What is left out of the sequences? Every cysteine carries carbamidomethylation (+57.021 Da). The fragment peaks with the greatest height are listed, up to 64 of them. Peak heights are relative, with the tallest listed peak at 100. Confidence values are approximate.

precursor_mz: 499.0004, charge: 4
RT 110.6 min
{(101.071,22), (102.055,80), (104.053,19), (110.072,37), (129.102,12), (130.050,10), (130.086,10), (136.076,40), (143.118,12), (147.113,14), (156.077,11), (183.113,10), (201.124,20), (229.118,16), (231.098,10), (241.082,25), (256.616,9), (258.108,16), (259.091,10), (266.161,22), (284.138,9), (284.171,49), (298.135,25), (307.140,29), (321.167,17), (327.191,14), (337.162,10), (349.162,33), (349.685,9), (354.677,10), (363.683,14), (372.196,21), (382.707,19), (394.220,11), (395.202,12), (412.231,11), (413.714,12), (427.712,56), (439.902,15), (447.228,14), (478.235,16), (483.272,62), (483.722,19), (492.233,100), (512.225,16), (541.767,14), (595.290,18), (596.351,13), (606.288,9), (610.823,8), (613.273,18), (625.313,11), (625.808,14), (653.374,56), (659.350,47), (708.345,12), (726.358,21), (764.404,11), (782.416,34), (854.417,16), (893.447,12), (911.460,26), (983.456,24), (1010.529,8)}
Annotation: 147.113 is y(1), 284.171 is y(2), 412.231 is y(3), 483.272 is y(4), 596.351 is y(5), 653.374 is y(6), 327.191 is y(6)^2, 782.416 is y(7), 911.460 is y(8), 1010.529 is y(9), 349.162 is b(4), 512.225 is b(5), 256.616 is b(5)^2, 613.273 is b(6), 307.140 is b(6)^2, 726.358 is b(7), 363.683 is b(7)^2, 854.417 is b(8), 427.712 is b(8)^2, 983.456 is b(9), 492.233 is b(9)^2, 541.767 is b(10)^2, 606.288 is b(11)^2, 129.102 is y(1)-H2O, 130.086 is y(1)-NH3, 266.161 is y(2)-H2O, 394.220 is y(3)-H2O, 395.202 is y(3)-NH3, 764.404 is y(7)-H2O, 382.707 is y(7)-H2O^2, 893.447 is y(8)-H2O, 447.228 is y(8)-H2O^2, 625.313 is y(11)-H2O^2, 625.808 is y(11)-NH3^2, 298.135 is b(6)-H2O^2, 708.345 is b(7)-H2O, 354.677 is b(7)-H2O^2, 483.722 is b(9)-NH3^2, 321.167 is a(4), 201.124 is EV-CO internal, 229.118 is EV internal, 231.098 is EE-CO internal, 241.082 is EE-H2O internal, 258.108 is QE internal, 259.091 is EE internal, 337.162 is AQH internal, 101.071 is immonium Q, 102.055 is immonium E, 110.072 is immonium H, 136.076 is immonium Y
Peptide: PGGHYTLQEVEEGLAQHK (confidence 0.99)
Elemental formula: C87H133N25O29
Calculated mass: 1991.9701 Da
Mass error: +1.2 ppm
From protein: Alanine--glyoxylate aminotransferase (AGXT, P21549)
Protein's organism: Homo sapiens
Precursor neutral mass: 1991.972 Da
Residues the ladder does not order: P1-H4

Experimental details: Sample from Homo sapiens. The sample: method: Q Exactive, LC-MS/MS. Fragmentation = HCD.